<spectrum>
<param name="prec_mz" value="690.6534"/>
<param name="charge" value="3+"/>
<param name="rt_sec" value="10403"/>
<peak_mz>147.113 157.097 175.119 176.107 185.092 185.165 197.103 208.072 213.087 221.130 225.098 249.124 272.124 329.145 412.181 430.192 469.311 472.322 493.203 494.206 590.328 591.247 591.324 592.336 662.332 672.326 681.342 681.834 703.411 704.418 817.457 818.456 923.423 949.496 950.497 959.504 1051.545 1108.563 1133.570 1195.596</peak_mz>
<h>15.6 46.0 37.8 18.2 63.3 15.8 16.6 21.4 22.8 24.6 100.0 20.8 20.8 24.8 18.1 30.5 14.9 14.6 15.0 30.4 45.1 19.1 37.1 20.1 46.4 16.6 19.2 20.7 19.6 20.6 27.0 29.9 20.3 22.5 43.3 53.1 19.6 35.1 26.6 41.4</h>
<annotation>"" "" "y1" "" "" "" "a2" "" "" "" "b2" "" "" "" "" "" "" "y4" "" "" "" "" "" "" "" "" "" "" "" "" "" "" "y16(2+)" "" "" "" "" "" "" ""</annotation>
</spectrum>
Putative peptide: SHPDLC(cm)SSC(cm)STHQVLLAR (60%)
Neutral mass: 2068.938 Da

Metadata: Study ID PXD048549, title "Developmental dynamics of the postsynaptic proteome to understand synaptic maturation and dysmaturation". The study's record names Callithrix jacchus and Mus musculus. Conditions of this sample: health: normal; time: adult; extract: postsynaptic density fraction. Protease used: trypsin. Spectra were recorded on Q Exactive HF-X using HCD fragmentation.